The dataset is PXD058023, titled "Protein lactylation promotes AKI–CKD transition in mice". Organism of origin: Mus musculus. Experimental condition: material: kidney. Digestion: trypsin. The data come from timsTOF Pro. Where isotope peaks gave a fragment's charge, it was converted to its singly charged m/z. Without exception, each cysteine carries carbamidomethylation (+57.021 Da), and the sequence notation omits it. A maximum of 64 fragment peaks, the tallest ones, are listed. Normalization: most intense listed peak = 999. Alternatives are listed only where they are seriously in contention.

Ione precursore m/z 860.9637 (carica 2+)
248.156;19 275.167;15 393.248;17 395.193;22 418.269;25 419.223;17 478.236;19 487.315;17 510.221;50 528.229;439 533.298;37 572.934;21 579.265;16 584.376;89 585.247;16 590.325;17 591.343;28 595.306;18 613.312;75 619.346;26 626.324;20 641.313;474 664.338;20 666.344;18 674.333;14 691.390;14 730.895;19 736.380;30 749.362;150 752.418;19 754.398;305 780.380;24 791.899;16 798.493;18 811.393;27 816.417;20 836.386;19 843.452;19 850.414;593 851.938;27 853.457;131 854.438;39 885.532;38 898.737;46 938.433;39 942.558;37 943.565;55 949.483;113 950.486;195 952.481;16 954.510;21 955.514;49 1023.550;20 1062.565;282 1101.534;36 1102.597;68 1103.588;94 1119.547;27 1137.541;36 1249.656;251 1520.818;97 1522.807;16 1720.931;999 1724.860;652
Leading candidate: SIGK(+86.04)FCGSTLPQVIK (0.40)
Annotated peaks:
y4+	487.315
y5+	584.376
y7+	798.493
y8+	885.532
y9+	942.558
y10+	1102.597
y11+	1249.656
y13+	1520.818
b5+	619.346
b7+	836.386
b10+	1137.541
b10-H2O+	1119.547
a5+	591.343
precursor+	1720.931